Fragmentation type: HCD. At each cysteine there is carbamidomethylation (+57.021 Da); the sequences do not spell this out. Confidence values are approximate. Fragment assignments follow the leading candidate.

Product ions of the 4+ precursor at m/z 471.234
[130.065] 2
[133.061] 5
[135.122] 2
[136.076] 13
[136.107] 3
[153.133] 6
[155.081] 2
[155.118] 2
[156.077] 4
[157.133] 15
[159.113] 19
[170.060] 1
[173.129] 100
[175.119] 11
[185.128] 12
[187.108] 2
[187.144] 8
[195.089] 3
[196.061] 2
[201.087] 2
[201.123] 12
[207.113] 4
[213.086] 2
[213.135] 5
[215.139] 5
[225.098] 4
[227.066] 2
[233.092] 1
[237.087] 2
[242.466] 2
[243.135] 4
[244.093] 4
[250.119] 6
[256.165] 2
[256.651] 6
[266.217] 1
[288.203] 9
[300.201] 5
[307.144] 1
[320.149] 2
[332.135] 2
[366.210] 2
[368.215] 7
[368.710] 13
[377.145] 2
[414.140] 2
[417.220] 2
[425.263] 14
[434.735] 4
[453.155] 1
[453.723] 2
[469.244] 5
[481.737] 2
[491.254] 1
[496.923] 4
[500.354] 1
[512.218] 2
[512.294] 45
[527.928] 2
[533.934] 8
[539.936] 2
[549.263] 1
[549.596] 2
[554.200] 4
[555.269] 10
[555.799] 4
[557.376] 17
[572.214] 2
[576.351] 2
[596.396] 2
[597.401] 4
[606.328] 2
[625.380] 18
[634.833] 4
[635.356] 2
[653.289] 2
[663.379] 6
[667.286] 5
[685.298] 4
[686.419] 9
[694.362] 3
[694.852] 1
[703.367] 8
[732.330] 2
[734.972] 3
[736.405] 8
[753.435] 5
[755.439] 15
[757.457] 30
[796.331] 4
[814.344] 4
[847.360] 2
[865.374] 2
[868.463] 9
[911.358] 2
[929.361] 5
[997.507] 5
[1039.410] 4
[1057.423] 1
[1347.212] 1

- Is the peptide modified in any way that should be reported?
  Yes, the peptide is modified: oxidation on M4.

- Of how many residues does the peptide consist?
  A total of 16 residues.

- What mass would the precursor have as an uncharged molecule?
  Taking the proton mass 1.00728 off the m/z and then multiplying by 4 gives 1880.907 Da.

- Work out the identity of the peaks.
  a2 at 173.129, y4 at 512.294, y5 at 625.380, y3 at 425.263, y6-NH3^2 at 368.710, b2 at 201.123, y1 at 175.119, y2 at 288.203, y7 at 868.463, int TL-CO at 187.144, y12^2 at 703.367, y6-NH3 at 736.405, y6-H2O^2 at 368.215, y4^2 at 256.651, y12^3 at 469.244, int TL at 215.139, y6 at 753.435, y8 at 997.507, y3^2 at 213.135, int DQ at 244.093, y11^2 at 634.833, y7^2 at 434.735, int SH at 225.098, int IE at 243.135, y9^2 at 555.799, y12-H2O^2 at 694.362, int HG at 195.089, y10^2 at 606.328, y12-NH3^2 at 694.852

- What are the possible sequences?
  1. SIEM(+15.99)HGTLEDQLSHLR (0.99)

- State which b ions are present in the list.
  b2.

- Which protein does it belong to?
  Alpha-actinin-1 (ACTN1, P12814), residues 657 to 672.

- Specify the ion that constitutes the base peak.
  m/z 173.129 is assigned as a2, that is, the first 2 residues (SI), charge 1+, minus CO.

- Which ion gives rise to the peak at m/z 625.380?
  The peak at m/z 625.380 is assigned to y5, which represents the last 5 residues (LSHLR), charge 1+.